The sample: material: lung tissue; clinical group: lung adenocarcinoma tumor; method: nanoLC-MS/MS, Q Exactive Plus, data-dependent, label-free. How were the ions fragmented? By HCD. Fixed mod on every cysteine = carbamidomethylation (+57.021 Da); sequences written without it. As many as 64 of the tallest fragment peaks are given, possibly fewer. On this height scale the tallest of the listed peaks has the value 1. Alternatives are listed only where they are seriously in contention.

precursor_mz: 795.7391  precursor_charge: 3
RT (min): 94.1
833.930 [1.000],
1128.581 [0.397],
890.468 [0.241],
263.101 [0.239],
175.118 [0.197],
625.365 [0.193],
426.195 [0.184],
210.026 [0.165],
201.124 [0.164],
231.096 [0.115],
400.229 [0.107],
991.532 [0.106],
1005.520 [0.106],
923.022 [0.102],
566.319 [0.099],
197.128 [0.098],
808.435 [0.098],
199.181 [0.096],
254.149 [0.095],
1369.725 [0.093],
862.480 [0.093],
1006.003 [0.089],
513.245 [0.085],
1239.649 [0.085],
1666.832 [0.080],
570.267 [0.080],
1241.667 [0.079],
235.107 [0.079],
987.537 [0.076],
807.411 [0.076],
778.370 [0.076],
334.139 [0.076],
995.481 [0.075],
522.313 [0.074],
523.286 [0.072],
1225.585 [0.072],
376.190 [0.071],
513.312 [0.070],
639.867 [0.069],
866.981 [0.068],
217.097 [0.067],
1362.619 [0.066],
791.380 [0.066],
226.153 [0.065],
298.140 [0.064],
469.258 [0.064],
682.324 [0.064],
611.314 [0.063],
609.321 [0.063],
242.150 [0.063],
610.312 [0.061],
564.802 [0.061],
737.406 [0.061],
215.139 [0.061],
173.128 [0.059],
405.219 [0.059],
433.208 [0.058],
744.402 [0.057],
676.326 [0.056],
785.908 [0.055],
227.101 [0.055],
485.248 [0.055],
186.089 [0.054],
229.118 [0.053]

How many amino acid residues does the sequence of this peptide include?
A total of 20 residues.

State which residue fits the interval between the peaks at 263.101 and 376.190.
It works out to 113.089, which fits leucine or isoleucine (L/I) (residue mass 113.084).

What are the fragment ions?
  175.118 y1
  862.480 y7
  991.532 y8
  1128.581 y9
  564.802 y9^2
  1241.667 y10
  1369.725 y11
  1666.832 y14
  833.930 y14^2
  890.468 y15^2
  1005.520 y17^2
  263.101 b2
  376.190 b3
  513.312 y4-NH3
  1239.649 b11-H2O
  235.107 a2
  197.128 internal LT-H2O
  201.124 internal N[+0.9840]L-CO
  215.139 internal LT
  227.101 internal PE
  229.118 internal N[+0.9840]L
  231.096 internal TE
  242.150 internal QI
  298.140 internal PEA
  334.139 internal EGF

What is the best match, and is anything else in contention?
FN[+0.9840]LTEIPEAQIHEGFQELLR
P(correct): 0.99
Other possibilities: none in contention

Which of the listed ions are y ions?
y1, y7, y8, y9, y10, y11, y14, y15 and y17.

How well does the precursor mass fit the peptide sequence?
Theoretical m/z = 795.7410, thus error = -2.4 ppm.

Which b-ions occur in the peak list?
b2 and b3.